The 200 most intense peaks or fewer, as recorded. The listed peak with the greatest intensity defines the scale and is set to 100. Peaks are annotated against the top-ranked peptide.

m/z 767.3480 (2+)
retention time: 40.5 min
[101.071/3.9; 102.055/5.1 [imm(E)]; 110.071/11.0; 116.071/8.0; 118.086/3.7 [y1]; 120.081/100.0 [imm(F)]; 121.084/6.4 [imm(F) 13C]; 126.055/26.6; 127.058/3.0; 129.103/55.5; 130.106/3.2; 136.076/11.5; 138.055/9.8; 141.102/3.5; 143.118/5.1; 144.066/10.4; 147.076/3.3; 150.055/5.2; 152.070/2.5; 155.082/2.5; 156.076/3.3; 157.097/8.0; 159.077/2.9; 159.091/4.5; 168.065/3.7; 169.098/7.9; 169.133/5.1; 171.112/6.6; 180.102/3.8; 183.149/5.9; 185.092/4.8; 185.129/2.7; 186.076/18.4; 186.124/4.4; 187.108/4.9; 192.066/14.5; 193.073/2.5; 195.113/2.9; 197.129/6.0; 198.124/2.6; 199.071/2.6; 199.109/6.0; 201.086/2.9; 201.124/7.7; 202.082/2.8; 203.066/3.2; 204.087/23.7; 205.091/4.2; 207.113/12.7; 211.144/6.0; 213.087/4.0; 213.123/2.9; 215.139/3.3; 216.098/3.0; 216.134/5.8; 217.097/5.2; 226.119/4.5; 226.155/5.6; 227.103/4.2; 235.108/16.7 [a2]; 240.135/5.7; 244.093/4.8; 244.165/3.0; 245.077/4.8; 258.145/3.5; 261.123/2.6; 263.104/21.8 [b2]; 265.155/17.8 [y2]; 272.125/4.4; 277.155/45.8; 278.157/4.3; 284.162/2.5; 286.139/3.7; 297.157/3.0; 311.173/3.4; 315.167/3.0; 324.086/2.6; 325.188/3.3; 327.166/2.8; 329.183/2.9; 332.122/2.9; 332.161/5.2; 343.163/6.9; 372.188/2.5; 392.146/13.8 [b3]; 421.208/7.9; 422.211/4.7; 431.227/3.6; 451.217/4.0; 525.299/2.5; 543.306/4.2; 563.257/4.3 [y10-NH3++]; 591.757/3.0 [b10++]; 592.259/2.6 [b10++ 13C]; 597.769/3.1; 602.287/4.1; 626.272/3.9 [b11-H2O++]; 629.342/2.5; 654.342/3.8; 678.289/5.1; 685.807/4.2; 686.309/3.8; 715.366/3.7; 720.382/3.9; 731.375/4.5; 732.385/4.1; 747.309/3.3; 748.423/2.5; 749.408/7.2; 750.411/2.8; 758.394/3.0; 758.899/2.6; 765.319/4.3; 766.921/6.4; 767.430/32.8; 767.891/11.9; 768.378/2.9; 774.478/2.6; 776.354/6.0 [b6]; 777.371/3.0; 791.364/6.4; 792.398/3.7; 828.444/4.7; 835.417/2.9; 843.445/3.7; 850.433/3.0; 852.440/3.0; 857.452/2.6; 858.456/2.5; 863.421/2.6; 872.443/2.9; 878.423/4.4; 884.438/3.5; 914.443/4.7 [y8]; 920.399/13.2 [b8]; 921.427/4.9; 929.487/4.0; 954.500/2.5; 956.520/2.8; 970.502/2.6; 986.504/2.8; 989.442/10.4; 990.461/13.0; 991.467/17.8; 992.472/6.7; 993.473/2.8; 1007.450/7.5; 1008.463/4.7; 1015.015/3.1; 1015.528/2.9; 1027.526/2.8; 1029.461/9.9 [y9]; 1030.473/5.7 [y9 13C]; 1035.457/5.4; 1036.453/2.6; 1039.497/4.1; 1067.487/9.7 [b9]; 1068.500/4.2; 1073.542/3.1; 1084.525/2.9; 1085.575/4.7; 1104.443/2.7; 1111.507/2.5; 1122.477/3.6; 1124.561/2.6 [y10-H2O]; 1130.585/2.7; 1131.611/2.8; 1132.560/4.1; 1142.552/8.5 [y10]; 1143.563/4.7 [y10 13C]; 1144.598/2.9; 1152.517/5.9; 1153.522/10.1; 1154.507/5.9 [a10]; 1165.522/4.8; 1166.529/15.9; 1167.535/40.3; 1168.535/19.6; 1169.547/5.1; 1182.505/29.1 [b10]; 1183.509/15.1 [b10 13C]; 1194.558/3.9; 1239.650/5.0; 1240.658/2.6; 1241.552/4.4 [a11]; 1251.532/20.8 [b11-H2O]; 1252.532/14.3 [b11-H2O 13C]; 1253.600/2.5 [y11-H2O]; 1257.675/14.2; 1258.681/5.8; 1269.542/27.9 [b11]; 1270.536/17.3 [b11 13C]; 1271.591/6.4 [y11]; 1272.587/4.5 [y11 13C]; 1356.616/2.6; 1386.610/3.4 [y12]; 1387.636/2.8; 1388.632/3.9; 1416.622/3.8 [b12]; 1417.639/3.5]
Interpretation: FDEIDRSGFDSFV, 99%
Modifications: none
Mass error: +2.0 ppm
Explained intensity: 30%
Order not fixed by the main ion series: S7-G8

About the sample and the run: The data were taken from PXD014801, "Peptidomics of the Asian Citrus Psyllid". The sample analysed here came from Diaphorina citri. Digestion enzyme: none used. Data were collected on Orbitrap Fusion Lumos.